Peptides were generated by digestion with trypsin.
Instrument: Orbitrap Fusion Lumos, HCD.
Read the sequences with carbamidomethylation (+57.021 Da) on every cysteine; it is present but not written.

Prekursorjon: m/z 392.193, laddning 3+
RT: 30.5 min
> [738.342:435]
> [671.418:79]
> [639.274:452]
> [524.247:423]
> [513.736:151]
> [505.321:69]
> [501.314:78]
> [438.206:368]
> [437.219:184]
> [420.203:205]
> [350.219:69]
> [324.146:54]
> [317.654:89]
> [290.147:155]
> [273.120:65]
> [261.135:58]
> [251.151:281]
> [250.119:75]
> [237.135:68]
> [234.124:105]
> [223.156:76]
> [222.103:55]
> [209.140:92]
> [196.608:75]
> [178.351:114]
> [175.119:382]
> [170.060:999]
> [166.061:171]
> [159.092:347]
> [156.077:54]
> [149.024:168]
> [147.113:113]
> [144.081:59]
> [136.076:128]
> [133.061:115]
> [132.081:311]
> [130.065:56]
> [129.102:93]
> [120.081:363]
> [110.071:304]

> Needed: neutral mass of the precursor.
Neutral mass = 3 × (m/z − 1.00728) = 1173.557 Da.

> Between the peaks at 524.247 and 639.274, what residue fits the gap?
Taking the difference yields 115.027, in agreement with aspartate (D), residue mass 115.027.

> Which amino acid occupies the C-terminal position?
R, that is, arginine.

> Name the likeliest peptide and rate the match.
- WIHVDSFDR [0.99]

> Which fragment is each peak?
y1 = 175.119; y2 = 290.147; y3 = 437.219; y4 = 524.247; y5 = 639.274; y7++ = 438.206; y2-NH3 = 273.120; HV-CO internal = 209.140; IH-CO internal = 223.156; HV internal = 237.135; IH internal = 251.151; IHV internal = 350.219; immonium H = 110.071; immonium F = 120.081; immonium W = 159.092

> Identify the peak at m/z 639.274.
m/z 639.274 corresponds to y5, i.e. the last 5 residues (DSFDR), charge 1+.